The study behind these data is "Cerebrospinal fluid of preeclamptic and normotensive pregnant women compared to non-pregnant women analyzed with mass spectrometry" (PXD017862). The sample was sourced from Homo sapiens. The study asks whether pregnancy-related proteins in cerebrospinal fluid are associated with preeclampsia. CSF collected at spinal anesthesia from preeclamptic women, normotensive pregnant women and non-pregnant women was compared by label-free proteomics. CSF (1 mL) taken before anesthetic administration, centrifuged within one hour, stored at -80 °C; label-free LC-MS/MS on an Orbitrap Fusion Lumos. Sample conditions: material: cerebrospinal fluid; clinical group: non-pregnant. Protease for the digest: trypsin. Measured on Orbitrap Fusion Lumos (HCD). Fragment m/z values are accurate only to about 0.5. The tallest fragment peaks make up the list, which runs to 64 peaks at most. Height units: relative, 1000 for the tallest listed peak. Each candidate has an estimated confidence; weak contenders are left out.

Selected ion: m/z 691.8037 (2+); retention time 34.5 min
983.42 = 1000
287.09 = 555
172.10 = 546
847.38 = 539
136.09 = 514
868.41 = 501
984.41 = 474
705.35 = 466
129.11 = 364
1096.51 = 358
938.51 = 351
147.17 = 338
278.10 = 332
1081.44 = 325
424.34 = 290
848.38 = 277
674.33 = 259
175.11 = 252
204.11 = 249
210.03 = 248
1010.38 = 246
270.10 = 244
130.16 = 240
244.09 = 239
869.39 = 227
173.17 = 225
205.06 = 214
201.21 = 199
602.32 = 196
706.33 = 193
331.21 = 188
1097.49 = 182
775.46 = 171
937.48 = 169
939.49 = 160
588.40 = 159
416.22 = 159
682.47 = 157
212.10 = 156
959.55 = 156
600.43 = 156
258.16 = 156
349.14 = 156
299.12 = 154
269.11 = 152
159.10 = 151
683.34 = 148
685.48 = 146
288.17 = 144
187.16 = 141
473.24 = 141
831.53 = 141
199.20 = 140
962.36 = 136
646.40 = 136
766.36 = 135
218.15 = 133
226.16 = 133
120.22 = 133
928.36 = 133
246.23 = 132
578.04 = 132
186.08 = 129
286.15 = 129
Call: NGDIDYCELNAR
Probability: 99%
Mods: none | Chemical formula: C56H87N17O22S | Cleavages seen: 9 of 11 | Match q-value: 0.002 | Protein match: Neurexin-1 (NRXN1, Q9ULB1) | Species: Homo sapiens
Labelled peaks: 136.09 immonium Y, 172.10 b2+, 175.11 y1+, 246.23 y2+, 269.11 b3-H2O+, 270.10 b3-NH3+, 287.09 b3+, 473.24 y4+, 602.32 y5+, 705.35 y6+, 706.33 y6+ 13C, 868.41 y7+, 869.39 y7+ 13C, 983.42 y8+, 984.41 y8+ 13C, 1096.51 y9+, 1097.49 y9+ 13C